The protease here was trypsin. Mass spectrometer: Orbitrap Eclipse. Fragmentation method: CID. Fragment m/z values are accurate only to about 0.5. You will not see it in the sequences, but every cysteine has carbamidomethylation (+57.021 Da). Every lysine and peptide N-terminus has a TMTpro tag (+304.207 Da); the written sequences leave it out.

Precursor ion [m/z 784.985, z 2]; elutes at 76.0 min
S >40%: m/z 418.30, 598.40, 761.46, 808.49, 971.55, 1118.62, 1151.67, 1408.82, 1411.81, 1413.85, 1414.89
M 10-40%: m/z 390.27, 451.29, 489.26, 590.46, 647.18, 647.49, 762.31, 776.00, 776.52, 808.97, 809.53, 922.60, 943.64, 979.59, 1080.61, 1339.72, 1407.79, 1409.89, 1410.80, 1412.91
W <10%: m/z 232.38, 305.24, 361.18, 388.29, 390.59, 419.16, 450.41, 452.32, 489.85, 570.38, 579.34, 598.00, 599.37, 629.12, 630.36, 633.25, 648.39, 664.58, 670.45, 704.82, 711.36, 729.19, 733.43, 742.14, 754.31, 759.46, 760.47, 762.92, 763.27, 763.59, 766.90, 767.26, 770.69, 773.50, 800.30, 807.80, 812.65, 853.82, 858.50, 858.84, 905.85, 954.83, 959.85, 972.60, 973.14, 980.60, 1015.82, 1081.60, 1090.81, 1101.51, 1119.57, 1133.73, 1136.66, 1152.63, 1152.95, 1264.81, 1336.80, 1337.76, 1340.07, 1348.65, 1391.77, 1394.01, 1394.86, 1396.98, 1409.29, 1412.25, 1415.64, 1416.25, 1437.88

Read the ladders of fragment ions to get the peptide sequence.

Neutral mass 1567.955 Da (precursor m/z 784.985, 2+).

Here is the y series, read from the C-terminus and starting from water plus a proton (19.018):
y1 451.29: +432.27 = K(+304.21)
y2 598.40: +147.11 = F
y3 711.36: +112.96 = L/I
y4 808.49: +97.13 = P
y5 922.60: +114.11 = N
y6 979.59: +56.99 = G
y7 1080.61: +101.02 = T
y8 1151.67: +71.06 = A
Remainder from the last y ion to MH+: 417.29 = L/I with the terminal +304.21

For the b series, read from the N-terminus and start from a proton (1.007):
b1 418.30: +417.29 = L/I with the terminal +304.21
b2 489.26: +70.96 = A
b3 590.46: +101.20 = T
b4 647.49: +57.03 = G
b5 761.46: +113.97 = N
b6 858.50: +97.04 = P
b7 971.55: +113.05 = L/I
b8 1118.62: +147.07 = F
Gap from the last b ion to MH+ - H2O: 432.33 = K(+304.21)

The sequence assigned to this spectrum is LATGNPIFK, and its computed mass is 1567.958 Da. These steps cannot tell L from I.

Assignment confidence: near certain
Interpreted peaks: 761.46 is b5 | 808.49 is y4 | 1151.67 is y8 | 598.40 is y2 | 971.55 is b7 | 418.30 is b1 | 1118.62 is b8 | 489.26 is b2 | 451.29 is y1 | 1080.61 is y7 | 776.00 is p-H2O^2 | 979.59 is y6 | 590.46 is b3 | 943.64 is a7 | 922.60 is y5 | 390.27 is a1 | 647.49 is b4 | 762.31 is b5 13C | 972.60 is b7 13C | 711.36 is y3 | 858.50 is b6 | 1152.63 is y8 13C | 1081.60 is y7 13C | 1119.57 is b8 13C | 733.43 is a5 | 648.39 is b4 13C | 980.60 is y6 13C | 599.37 is y2 13C | 1133.73 is y8-H2O | 419.16 is b1 13C | 452.32 is y1 13C